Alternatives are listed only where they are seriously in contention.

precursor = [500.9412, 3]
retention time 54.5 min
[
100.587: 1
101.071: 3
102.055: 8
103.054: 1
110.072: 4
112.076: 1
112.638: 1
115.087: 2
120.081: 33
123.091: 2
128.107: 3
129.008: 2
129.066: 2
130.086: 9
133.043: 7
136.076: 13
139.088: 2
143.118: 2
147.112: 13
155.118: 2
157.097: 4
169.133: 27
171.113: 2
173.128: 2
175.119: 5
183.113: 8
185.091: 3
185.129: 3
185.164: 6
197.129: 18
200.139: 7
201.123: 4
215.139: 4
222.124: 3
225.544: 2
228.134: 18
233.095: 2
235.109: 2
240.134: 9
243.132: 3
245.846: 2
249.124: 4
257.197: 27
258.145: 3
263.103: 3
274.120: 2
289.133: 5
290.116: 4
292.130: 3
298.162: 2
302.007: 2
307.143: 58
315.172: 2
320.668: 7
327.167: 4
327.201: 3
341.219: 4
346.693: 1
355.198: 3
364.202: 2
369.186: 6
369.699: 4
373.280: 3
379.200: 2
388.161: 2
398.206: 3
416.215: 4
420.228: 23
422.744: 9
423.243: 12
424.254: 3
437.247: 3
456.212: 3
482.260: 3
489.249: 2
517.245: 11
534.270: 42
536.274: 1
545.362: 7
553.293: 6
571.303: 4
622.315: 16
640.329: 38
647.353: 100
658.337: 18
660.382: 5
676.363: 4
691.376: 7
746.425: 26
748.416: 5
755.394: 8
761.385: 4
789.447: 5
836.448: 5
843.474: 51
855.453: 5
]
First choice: EKELASPVLNIC[Carbamidomethyl]K (confidence 0.99)
Error: +0.0 ppm; Explained intensity: 67%; Backbone bonds with an ion: 9 of 12; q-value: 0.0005; Source protein: GH11706p (Dmel\CG14355, Q9VFM5)
Peak annotations:
102.055 → a1
130.086 → y1-NH3
133.043 → imm. C(cam)
147.112 → y1
169.133 → int. PV-CO
185.091 → b3-H2O^2
185.129 → int. LA
197.129 → int. PV
200.139 → int. LN-CO
215.139 → int. EL-CO
228.134 → int. LN
240.134 → b2-H2O
243.132 → int. EL
258.145 → b2
274.120 → int. IC[Carbamidomethyl]
289.133 → y2-H2O
290.116 → y2-NH3
307.143 → y2
320.668 → b6-H2O^2
327.201 → int. VLN
341.219 → int. LNI
355.198 → int. ASPV
420.228 → y3
424.254 → int. PVLN
482.260 → b4-H2O
517.245 → y4-NH3
534.270 → y4
553.293 → b5-H2O
571.303 → b5
640.329 → b6-H2O
647.353 → y5
658.337 → b6
746.425 → y6
755.394 → b7
836.448 → b8-H2O
843.474 → y7

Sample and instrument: Sample: Drosophila melanogaster. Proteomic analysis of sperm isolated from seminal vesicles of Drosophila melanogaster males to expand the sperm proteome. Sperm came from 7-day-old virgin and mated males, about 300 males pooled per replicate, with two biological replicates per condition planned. Conditions of this sample: strain: w1118; material: sperm from seminal vesicles; time: 7 days old; medium: cornmeal medium. Digestion of the proteins employed trypsin. Acquisition instrument: Q Exactive.